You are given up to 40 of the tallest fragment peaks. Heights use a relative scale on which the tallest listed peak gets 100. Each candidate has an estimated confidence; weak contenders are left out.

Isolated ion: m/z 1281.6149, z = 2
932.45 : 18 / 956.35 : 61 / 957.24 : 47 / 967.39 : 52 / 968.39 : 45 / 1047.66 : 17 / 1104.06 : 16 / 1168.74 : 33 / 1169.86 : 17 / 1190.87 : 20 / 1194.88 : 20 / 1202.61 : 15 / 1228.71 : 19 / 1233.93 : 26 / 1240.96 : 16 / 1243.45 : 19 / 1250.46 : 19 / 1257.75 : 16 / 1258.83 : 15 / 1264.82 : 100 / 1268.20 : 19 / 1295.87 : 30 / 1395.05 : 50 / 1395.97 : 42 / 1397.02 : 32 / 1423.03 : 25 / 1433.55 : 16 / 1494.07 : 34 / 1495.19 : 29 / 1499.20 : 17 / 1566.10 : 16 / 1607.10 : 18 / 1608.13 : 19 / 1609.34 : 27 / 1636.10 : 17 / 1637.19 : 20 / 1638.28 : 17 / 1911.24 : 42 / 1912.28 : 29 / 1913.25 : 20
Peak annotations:
1047.66: y9
1194.88: y10 +F
1295.87: y11 +T
1395.05: y12 +V
1494.07: y13 +V
1636.10: y15 +AA
1168.74: b12
1169.86: b12+i
1395.97: y12+i
1495.19: y13+i
1637.19: y15+i
ID: AEQAQAQAEAAVVTFDVEDLEAEK
Probability correct: 0.90
Modified residues: none
Elemental formula: C109H172N28O43
Theoretical neutral mass: 2561.2133 Da
Share of listed intensity explained: 28%
Bond coverage: 6 of 23
Measured neutral mass: 2561.215 Da

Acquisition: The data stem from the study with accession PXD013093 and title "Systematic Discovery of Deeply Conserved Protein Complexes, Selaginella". The sample was obtained from Selaginella moellendorffii. Co-fractionation mass spectrometry of a native protein extract from the spike moss Selaginella moellendorffii to discover conserved protein complexes. One extract from green tissue was separated by size exclusion chromatography and by a triple-column ion exchange series, and each fraction was analysed by LC-MS/MS. Experimental condition: run type: fraction series; material: green tissue; extract: native protein extract, size exclusion chromatography; fraction: SEC fraction 12. Peptides were produced with trypsin as the protease. The spectra were recorded on Orbitrap Fusion Lumos. Low-resolution MS/MS; allow 0.5 m/z on fragment masses.